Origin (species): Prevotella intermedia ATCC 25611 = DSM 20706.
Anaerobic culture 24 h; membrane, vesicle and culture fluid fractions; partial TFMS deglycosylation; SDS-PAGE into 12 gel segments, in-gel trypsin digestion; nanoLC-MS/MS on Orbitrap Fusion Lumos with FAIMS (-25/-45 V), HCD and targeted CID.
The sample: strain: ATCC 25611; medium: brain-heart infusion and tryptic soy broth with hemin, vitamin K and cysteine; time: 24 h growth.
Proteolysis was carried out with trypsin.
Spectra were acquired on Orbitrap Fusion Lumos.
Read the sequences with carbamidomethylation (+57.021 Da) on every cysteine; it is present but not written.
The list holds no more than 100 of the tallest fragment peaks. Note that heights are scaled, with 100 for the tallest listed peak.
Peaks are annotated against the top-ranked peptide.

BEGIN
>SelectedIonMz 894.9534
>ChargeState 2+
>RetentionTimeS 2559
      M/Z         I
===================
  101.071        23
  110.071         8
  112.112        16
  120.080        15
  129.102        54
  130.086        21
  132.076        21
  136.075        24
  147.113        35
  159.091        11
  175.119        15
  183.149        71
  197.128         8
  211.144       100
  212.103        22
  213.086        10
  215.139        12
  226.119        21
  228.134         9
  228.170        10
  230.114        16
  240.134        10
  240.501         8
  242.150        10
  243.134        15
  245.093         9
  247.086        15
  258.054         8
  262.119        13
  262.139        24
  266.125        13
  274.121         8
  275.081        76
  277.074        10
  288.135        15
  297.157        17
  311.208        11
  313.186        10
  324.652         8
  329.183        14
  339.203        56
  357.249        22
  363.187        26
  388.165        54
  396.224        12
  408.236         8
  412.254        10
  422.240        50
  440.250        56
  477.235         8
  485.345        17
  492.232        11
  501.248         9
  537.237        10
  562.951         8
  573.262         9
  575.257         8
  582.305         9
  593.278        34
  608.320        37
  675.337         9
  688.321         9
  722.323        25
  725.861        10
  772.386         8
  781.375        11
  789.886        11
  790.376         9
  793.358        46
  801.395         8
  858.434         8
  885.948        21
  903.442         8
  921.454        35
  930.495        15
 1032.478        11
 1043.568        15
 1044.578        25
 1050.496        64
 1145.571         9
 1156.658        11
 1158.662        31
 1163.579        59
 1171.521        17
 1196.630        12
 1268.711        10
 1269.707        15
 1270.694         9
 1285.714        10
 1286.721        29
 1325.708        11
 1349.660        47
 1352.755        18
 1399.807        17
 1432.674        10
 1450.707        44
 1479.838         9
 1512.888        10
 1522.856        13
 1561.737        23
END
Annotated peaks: 147.113 (y1); 262.139 (y2); 363.187 (y3); 492.232 (y4); 593.278 (y5); 722.323 (y6); 793.358 (y7); 921.454 (y8); 1050.496 (y9); 1163.579 (y10); 1349.660 (y11); 675.337 (y11 2+); 1450.707 (y12); 725.861 (y12 2+); 789.886 (y13 2+); 211.144 (b2); 339.203 (b3); 440.250 (b4); 1196.630 (b10); 129.102 (y1-H2O); 130.086 (y1-NH3); 903.442 (y8-H2O); 1032.478 (y9-H2O); 1145.571 (y10-H2O); 1561.737 (y13-NH3); 781.375 (y13-NH3 2+); 422.240 (b4-H2O); 608.320 (b5-H2O); 112.112 (a1); 183.149 (a2); 311.208 (a3); 412.254 (a4); 885.948 (p-H2O 2+); 212.103 (int(QT-H2O)); 215.139 (int(IE-CO)); 230.114 (int(QT)); 243.134 (int(IE)); 288.135 (int(TW)); 329.183 (int(EKA)); 101.071 (immonium Q); 159.091 (immonium W)
Interpretation: [+26.0157]-LAQTWIEKAETETDK
Conf.: probable
PTMs: an acetaldehyde adduct on the N-terminus; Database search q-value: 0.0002; Precursor neutral mass: 1787.892 Da